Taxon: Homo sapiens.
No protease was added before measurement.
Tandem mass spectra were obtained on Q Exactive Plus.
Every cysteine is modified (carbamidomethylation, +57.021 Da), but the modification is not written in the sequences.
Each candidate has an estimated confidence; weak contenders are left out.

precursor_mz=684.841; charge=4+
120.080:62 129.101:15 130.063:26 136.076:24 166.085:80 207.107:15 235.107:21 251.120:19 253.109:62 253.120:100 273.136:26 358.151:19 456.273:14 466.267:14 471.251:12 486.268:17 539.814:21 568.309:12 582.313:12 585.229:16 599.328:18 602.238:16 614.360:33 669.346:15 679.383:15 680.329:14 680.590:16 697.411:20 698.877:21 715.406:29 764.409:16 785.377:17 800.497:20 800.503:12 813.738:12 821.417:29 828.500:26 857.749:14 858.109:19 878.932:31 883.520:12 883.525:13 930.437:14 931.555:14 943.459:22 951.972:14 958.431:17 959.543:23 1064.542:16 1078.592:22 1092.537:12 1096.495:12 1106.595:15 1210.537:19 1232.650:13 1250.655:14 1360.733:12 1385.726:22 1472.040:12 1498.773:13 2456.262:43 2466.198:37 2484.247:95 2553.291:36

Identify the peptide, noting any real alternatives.
LRDTKTLMFGSYLDDEKNWGLSF
Estimated confidence: firm, 99%
Alternative assignments: nothing close

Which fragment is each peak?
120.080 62 Imm-F
129.101 15 ?
130.063 26 ?
136.076 24 Imm-Y
166.085 80 y1+
207.107 15 ?
235.107 21 y2-H2O+
251.120 19 ?
253.109 62 ?
253.120 100 y2+
273.136 26 ?
358.151 19 internal NWG
456.273 14 ?
466.267 14 ?
471.251 12 ?
486.268 17 b4+
539.814 21 ?
568.309 12 ?
582.313 12 b10++
585.229 16 ?
599.328 18 ?
602.238 16 ?
614.360 33 b5+
669.346 15 ?
679.383 15 ?
680.329 14 precursor-H2O++++
680.590 16 precursor-NH3++++
697.411 20 b6-H2O+
698.877 21 ?
715.406 29 b6+
764.409 16 ?
785.377 17 ?
800.497 20 a7+
800.503 12 ?
813.738 12 ?
821.417 29 b14++
828.500 26 b7+
857.749 14 b22+++
858.109 19 ?
878.932 31 b15++
883.520 12 ?
883.525 13 ?
930.437 14 ?
931.555 14 ?
943.459 22 b16++
951.972 14 ?
958.431 17 ?
959.543 23 b8+
1064.542 16 b18++
1078.592 22 ?
1092.537 12 ?
1096.495 12 ?
1106.595 15 b9+
1210.537 19 y10+
1232.650 13 b11-H2O+
1250.655 14 b11+
1360.733 12 ?
1385.726 22 ?
1472.040 12 ?
1498.773 13 ?
2456.262 43 ?
2466.198 37 b21-H2O+
2484.247 95 b21+
2553.291 36 b22-H2O+